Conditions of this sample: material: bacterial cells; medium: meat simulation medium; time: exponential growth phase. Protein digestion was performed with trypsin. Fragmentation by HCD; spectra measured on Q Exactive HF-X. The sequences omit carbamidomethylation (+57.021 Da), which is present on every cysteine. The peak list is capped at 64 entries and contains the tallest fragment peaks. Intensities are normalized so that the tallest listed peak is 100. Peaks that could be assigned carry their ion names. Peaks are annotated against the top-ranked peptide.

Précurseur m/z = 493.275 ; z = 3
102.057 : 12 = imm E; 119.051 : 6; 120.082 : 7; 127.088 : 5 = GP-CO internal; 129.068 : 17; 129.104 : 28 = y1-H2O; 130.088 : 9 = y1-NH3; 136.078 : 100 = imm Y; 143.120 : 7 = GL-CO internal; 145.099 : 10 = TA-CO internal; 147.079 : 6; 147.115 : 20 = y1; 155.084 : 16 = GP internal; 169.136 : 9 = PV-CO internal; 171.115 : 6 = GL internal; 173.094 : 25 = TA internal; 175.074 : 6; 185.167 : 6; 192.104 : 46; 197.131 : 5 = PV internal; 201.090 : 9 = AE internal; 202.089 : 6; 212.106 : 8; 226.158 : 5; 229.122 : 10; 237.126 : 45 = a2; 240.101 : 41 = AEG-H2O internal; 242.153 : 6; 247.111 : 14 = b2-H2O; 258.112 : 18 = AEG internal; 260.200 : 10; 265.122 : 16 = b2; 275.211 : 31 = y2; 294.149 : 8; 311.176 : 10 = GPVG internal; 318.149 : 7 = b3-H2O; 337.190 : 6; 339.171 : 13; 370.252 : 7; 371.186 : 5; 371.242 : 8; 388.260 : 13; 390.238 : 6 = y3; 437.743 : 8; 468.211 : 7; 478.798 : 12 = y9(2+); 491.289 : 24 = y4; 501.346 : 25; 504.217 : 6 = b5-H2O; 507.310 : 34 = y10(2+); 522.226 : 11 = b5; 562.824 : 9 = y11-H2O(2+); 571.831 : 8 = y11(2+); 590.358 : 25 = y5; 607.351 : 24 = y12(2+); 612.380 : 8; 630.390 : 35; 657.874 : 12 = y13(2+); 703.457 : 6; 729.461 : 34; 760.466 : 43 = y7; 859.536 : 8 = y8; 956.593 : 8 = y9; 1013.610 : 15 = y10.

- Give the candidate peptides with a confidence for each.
  YTAEGPVGLVTDKK (confidence 0.99)